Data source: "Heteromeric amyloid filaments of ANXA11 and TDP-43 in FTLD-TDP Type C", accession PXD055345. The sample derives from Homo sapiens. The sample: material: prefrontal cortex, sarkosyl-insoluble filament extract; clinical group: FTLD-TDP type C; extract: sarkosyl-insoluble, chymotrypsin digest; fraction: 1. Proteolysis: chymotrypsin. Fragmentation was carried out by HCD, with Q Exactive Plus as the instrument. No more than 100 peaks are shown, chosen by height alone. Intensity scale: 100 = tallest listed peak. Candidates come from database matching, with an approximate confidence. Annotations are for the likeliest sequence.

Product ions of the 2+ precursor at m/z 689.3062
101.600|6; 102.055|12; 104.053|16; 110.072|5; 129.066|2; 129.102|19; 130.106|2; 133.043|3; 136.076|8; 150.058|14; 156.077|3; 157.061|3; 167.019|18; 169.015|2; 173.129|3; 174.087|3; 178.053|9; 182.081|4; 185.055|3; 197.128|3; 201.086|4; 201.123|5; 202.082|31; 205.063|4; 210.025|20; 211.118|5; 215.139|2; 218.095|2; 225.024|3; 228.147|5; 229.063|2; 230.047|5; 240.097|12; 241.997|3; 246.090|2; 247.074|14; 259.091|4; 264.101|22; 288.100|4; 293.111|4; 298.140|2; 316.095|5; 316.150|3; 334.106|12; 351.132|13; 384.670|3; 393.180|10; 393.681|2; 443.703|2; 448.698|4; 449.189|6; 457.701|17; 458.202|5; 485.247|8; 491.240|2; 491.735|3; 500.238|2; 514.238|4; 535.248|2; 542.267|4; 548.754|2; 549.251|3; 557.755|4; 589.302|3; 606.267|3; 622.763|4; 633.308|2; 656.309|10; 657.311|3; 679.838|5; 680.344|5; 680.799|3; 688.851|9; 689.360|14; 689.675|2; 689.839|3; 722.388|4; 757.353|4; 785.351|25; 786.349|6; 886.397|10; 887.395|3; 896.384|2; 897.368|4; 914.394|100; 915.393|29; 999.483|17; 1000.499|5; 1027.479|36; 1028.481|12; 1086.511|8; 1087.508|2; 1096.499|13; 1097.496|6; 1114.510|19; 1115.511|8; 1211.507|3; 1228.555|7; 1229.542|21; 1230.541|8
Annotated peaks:
102.06,immonium E
104.05,immonium M
129.07,int. AG
150.06,y1
173.13,int. IS-CO
174.09,int. SN-CO
201.12,int. IS
202.08,int. SN
211.12,b2-NH3
228.15,b2
246.09,y2-H2O
247.07,y2-NH3
259.09,int. EE
264.10,y2
334.11,y3-NH3
351.13,y3
384.67,b8-NH3++
393.18,b8++
393.68,b8++ M+1
448.70,b9-H2O++
449.19,b9-NH3++
457.70,b9++
458.20,b9++ M+1
485.25,b5
514.24,b10++
542.27,b6
548.75,b11-H2O++
549.25,b11-NH3++
557.76,b11++
606.27,b12-NH3++
656.31,b7
657.31,b7 M+1
757.35,a8
785.35,b8
786.35,b8 M+1
886.40,a9
887.40,a9 M+1
896.38,b9-H2O
897.37,b9-NH3
914.39,b9
915.39,b9 M+1
999.48,a10
1027.48,b10
1028.48,b10 M+1
1086.51,a11
1087.51,a11 M+1
1096.50,b11-H2O
1097.50,b11-H2O M+1
1114.51,b11
1115.51,b11 M+1
1228.56,b12
Best match: ARAGEGNEEISNM
ID confidence: 99%
Mods: none | Calculated mass: 1376.5990 Da | Precursor mass error: -0.9 ppm | Matched intensity: 68% | Protein: Kinesin-like protein KIF21A (KIF21A, Q7Z4S6) | Protein positions: 466-478 | Protein's organism: Homo sapiens | Observed mass: 1376.598 Da | Cleavage: one end was not made by the enzyme | Order not fixed by the main ion series: A1-R2, A3-E5